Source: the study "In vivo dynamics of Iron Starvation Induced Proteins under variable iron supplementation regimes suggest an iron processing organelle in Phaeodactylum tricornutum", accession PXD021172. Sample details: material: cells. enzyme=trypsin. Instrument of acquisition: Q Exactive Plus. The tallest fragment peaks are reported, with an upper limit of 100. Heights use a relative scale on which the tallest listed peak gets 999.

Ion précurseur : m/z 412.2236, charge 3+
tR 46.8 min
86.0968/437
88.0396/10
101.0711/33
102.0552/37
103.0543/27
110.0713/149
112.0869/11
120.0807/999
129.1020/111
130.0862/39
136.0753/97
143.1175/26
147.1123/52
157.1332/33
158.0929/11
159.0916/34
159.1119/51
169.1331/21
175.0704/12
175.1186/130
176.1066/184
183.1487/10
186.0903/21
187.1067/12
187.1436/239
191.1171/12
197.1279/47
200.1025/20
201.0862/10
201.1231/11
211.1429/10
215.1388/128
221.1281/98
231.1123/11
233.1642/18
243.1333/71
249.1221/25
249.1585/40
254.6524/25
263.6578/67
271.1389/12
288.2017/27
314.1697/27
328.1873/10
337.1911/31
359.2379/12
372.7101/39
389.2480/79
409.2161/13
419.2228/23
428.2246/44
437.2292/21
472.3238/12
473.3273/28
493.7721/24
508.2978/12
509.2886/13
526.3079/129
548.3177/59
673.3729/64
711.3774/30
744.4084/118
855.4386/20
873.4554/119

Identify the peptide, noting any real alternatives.
FTLEAFHTLR [almost certain]

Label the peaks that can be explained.
- 120.0807: imm(F)
- 86.0968: imm(L/I)
- 187.1436: internal TL-CO
- 110.0713: imm(H)
- 175.1186: y1+
- 526.3079: y4+
- 215.1388: internal TL
- 873.4554: y7+
- 744.4084: y6+
- 221.1281: a2+
- 389.2480: y3+
- 243.1333: internal LE
- 263.6578: y4++
- 673.3729: y5+
- 197.1279: internal TL-H2O
- 428.2246: y7-H2O++
- 372.7101: y6++
- 102.0552: imm(E)
- 337.1911: y5++
- 314.1697: internal LEA
- 288.2017: y2+
- 249.1221: b2+
- 254.6524: y4-H2O++
- 493.7721: y8++
- 437.2292: y7++
- 855.4386: y7-H2O+
- 508.2978: y4-H2O+
- 231.1123: b2-H2O+
- 158.0929: y1-NH3+
- 112.0869: imm(R-NH3)
- 201.0862: internal EA
- 328.1873: y5-H2O++

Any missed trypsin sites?
Count: 0.

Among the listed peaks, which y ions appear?
y1, y2, y3, y4, y5, y6, y7 and y8.

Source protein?
Uncharacterized protein (PHATRDRAFT_47275, B7G3T9), residues 801 to 810.

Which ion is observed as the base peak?
m/z 120.0807 is due to imm(F), that is, the immonium ion of phenylalanine.